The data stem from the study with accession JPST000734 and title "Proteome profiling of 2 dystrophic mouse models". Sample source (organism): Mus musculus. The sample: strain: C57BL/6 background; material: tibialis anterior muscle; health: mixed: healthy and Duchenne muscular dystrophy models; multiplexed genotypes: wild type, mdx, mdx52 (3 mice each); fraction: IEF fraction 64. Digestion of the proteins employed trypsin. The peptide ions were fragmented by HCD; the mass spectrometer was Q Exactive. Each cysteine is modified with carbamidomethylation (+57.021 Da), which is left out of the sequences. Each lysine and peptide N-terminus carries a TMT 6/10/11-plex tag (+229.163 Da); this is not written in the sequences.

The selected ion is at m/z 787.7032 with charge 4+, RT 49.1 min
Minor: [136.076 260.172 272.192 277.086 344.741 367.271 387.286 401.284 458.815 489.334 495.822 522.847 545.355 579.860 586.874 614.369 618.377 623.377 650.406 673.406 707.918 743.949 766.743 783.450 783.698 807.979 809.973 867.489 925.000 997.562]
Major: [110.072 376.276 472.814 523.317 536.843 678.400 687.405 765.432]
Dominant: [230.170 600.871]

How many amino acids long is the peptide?
Peptide length = 19 residues.

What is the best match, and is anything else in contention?
* TKLE(me)QQVDDLEGSLEQEKK (90%)

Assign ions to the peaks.
230.170: tag ion
600.871: b_6++
376.276: y_1
765.432: b_9++
536.843: b_5++
472.814: b_4++
707.918: b_8++
783.450: parent-NH3++++
495.822: y_4++
367.271: y_2++
925.000: y_12++
867.489: y_11++
809.973: y_10++
650.406: b_7++
401.284: b_3++
344.741: b_2++
783.698: parent-NH3++++ isotope

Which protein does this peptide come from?
Myosin-4 (Myh4, Q5SX39), residues 1029 to 1047; number of other genes with the same peptide: 1.

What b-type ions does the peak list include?
b2, b3, b4, b5, b6, b7, b8 and b9.

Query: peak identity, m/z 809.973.
The peak at m/z 809.973 comes from y_10++, that is, the last 10 residues (LEGSLEQEKK), charge 2+.